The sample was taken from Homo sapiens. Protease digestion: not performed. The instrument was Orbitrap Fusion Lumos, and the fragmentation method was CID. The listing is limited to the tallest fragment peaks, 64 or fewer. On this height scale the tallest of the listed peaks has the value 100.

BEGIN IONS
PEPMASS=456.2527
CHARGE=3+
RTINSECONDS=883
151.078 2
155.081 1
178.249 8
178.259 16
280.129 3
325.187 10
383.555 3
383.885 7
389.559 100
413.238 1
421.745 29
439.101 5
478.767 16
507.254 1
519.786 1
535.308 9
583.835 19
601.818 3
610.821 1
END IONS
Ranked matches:
  EAPLNPKANREK [0.90]
Mods: none; Formula: C58H99N19O19; Precursor error: -0.1 ppm; Backbone bonds with an ion: 6 of 11
Interpreted peaks: 421.745 y7^2, 478.767 y8^2, 535.308 y9^2, 583.835 y10^2, 389.559 y10^3, 413.238 y11^3, 610.821 b11^2, 280.129 b3-H2O, 507.254 b5-H2O, 601.818 b11-H2O^2, 325.187 internal PLN